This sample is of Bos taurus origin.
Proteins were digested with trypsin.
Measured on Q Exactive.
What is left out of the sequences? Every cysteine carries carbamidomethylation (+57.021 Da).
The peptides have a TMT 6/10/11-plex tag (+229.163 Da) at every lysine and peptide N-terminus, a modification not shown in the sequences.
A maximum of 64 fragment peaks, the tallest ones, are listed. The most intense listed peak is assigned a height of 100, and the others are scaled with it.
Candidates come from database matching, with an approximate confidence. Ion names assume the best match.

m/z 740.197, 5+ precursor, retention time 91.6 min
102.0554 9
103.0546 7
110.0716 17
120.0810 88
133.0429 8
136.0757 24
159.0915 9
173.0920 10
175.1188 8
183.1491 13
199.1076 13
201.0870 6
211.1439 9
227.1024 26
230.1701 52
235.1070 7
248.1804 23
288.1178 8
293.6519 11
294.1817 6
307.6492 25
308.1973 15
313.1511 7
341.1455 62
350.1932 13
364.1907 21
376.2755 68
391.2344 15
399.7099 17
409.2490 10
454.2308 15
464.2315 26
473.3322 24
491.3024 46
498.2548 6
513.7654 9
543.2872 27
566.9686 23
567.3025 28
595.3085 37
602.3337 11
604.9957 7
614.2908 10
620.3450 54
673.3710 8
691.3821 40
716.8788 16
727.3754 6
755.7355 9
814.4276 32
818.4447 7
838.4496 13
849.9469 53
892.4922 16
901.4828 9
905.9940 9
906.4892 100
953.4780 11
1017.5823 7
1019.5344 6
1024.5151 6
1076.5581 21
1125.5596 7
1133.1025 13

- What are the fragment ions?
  {"376.28": "y1", "491.30": "y2", "620.35": "y3", "691.38": "y4", "838.45": "y5", "953.48": "y6", "1024.52": "y7", "1125.56": "y8", "716.88": "y11^2", "614.29": "b3", "307.65": "b3^2", "727.38": "b4", "364.19": "b4^2", "399.71": "b5^2", "464.23": "b6^2", "513.77": "b7^2", "814.43": "b10^2", "543.29": "b10^3", "849.95": "b11^2", "566.97": "b11^3", "906.49": "b12^2", "1019.53": "b14^2", "1076.56": "b15^2", "1133.10": "b16^2", "755.74": "b16^3", "602.33": "y3-H2O", "673.37": "y4-H2O", "173.09": "TA internal", "183.15": "IP-CO internal", "199.11": "PE-CO internal", "201.09": "AE internal", "211.14": "IP internal", "227.10": "PE internal", "288.12": "TAD internal", "308.20": "LPP internal", "341.15": "PEN internal", "454.23": "IPEN internal", "498.25": "PLTAD internal", "595.31": "PPLTAD internal", "102.06": "immonium E", "110.07": "immonium H", "120.08": "immonium F", "133.04": "immonium C(cam)", "230.17": "tag ion", "567.30": "b11^3 isotope"}

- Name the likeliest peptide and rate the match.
  SHCIAEVEKDAIPENLPPLTADFAEDK (prob. 99%)

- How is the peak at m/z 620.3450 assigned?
  At m/z 620.3450: y3, corresponding to the last 3 residues (EDK), charge 1+.

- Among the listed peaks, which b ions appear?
  b3, b4, b5, b6, b7, b10, b11, b12, b14, b15 and b16.